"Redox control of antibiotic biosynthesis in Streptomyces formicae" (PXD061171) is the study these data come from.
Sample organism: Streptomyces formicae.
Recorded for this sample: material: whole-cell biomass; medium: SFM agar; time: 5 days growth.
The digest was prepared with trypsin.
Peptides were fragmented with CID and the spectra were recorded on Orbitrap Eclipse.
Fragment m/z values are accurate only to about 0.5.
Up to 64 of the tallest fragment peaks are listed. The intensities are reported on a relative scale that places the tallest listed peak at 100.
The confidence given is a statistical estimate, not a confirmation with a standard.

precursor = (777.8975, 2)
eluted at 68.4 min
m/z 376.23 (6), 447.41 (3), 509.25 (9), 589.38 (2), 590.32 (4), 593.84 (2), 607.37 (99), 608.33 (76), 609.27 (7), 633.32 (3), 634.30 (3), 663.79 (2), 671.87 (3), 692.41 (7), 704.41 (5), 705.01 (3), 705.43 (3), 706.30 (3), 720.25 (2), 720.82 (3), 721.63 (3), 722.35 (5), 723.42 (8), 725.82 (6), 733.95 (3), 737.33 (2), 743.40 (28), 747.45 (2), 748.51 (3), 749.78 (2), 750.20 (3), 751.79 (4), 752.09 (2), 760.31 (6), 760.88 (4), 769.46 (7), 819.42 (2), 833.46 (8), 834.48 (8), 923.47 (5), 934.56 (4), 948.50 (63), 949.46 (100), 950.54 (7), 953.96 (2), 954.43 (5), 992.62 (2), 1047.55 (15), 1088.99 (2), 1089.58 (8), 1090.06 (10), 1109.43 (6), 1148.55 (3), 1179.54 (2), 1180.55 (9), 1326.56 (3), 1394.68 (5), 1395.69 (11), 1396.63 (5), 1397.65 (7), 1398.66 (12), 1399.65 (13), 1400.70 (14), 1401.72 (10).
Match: [TMTpro]-AAWAEDPTSFR
Confidence: 99%
Competing matches: none
PTMs: a TMTpro tag on the N-terminus | Chemical formula: C64[13C]7H104N16[15N]2O21 | Calculated monoisotopic mass: 1553.7799 Da | Mass error: +0.4 ppm | Bonds covered: 5 of 10 | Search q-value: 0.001 | Protein's organism: Streptomyces formicae | Measured neutral mass: 1553.780 Da | Residues whose order the peaks leave open: A4-E5, P7-R11
Peak identities:
m/z 607.37: y5
m/z 722.35: y6
m/z 1179.54: y10
m/z 376.23: b1
m/z 447.41: b2
m/z 633.32: b3
m/z 948.50: b6
m/z 589.38: y5-H2O
m/z 834.48: y7-NH3